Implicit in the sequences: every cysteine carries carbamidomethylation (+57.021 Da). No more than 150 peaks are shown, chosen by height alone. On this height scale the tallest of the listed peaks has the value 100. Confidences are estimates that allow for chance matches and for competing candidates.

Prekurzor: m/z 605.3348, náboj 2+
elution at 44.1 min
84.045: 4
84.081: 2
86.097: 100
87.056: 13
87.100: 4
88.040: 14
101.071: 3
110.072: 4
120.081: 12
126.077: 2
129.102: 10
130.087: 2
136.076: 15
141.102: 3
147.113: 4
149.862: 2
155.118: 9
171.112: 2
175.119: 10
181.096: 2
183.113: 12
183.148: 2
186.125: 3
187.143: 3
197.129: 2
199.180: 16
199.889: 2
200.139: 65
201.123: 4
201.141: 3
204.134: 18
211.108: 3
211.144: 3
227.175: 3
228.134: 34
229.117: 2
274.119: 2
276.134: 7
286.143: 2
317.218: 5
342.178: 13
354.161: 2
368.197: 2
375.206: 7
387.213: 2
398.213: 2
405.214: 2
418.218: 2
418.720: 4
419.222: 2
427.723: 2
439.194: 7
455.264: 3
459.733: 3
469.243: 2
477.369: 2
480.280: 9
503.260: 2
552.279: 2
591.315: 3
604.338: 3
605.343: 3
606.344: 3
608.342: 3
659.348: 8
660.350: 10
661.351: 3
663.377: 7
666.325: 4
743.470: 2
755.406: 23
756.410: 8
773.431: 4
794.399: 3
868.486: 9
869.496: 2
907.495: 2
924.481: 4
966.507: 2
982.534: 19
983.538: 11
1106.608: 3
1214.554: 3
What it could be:
1. NLNIFQYIGK (prob. 0.99)
Modified residues: none; Molecular formula: C57H88N14O15; Calculated mass: 1208.6554 Da; Precursor mass error: -0.3 ppm; Intensity explained: 68%; From protein: Microsomal triglyceride transfer protein large subunit (MTTP, P55157); Protein positions: 647-656; Species: Homo sapiens
What each peak is: 147.113 is y1; 204.134 is y2; 317.218 is y3; 480.280 is y4; 608.342 is y5; 755.406 is y6; 868.486 is y7; 982.534 is y8; 228.134 is b2; 342.178 is b3; 455.264 is b4; 129.102 is y1-H2O; 130.087 is y1-NH3; 186.125 is y2-H2O; 591.315 is y5-NH3; 211.108 is b2-NH3; 87.056 is a1; 200.139 is a2; 171.112 is IG internal; 276.134 is FQ internal; 405.214 is QYI internal; 439.194 is FQY internal; 503.260 is NIFQ internal; 552.279 is IFQY internal; 84.045 is imm Q-NH3; 84.081 is imm K-NH3; 86.097 is imm L/I; 101.071 is imm Q; 120.081 is imm F; 136.076 is imm Y; 87.100 is imm L/I M+1; 201.141 is a2 M+1; 756.410 is y6 M+1; 869.496 is y7 M+1; 983.538 is y8 M+1

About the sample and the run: Derived from Homo sapiens. Precursor fragmentation: HCD.